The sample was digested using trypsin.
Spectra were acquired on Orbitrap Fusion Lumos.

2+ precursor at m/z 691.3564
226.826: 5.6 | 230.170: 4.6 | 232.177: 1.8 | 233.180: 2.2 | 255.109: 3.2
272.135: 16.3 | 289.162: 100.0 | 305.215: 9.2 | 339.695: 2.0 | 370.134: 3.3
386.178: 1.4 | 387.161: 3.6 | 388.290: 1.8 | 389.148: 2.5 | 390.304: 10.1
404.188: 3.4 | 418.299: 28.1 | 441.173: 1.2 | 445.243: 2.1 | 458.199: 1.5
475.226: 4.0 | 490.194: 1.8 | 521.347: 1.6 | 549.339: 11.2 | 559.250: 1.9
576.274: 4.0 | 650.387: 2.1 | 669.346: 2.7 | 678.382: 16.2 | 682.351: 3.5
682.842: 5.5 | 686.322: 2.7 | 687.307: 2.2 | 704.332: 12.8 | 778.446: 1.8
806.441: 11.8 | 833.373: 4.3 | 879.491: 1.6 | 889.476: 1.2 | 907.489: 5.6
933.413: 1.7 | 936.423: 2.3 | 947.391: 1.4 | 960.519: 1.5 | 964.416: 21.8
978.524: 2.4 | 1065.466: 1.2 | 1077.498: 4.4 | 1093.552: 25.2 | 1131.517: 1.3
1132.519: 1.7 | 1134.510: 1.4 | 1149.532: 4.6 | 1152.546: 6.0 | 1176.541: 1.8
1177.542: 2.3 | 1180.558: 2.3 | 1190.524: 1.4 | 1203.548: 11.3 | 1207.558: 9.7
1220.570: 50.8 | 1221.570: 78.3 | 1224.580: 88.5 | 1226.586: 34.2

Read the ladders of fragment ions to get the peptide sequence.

The neutral mass calculated from the precursor m/z 691.3564 and charge 2+ is 1380.698 Da.

The y series goes from the C-terminus, and its starting value is water plus a proton (19.018):
y2 289.162: +270.144 = tentatively N + R, order unknown
y3 404.188: +115.026 = D
y4 475.226: +71.038 = A
y5 576.274: +101.048 = T
y6 704.332: +128.058 = Q
y7 833.373: +129.041 = E
y8 964.416: +131.043 = M
The gap from the last y ion to the whole peptide (MH+) is 417.29, which corresponds to L/I with the terminal +304.21

The b ladder begins at 1.007 (a proton) and is read from the N-terminus:
b1 418.299: +417.292 = L/I with the terminal +304.21
b2 549.339: +131.040 = M
b3 678.382: +129.043 = E
b4 806.441: +128.059 = Q
b5 907.489: +101.048 = T
b6 978.524: +71.035 = A
b7 1093.552: +115.028 = D
Going from the last b ion to the whole peptide (MH+ minus water): 270.14 = tentatively N + R, order unknown

Combined: [+304.2071]-LMEQTAD{270.144}. These steps give only the mass of each gap. Leu and Ile weigh the same, so both are written L.

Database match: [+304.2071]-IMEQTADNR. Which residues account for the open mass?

270.144 = NR (calculated 270.144)
Its calculated mass is 1380.699 Da, and the precursor gives 1380.698.

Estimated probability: 99%
Assignments: 289.16 y2, 404.19 y3, 475.23 y4, 576.27 y5, 704.33 y6, 833.37 y7, 964.42 y8, 418.30 b1, 549.34 b2, 678.38 b3, 806.44 b4, 907.49 b5, 978.52 b6, 1093.55 b7, 272.14 y2-NH3, 386.18 y3-H2O, 387.16 y3-NH3, 458.20 y4-NH3, 559.25 y5-NH3, 686.32 y6-H2O, 687.31 y6-NH3, 947.39 y8-NH3, 889.48 b5-H2O, 960.52 b6-H2O, 390.30 a1, 521.35 a2, 650.39 a3, 778.45 a4, 879.49 a5, 682.35 prec-H2O++, 682.84 prec-NH3++, 389.15 MEQ internal, 490.19 MEQT internal, 305.22 tag ion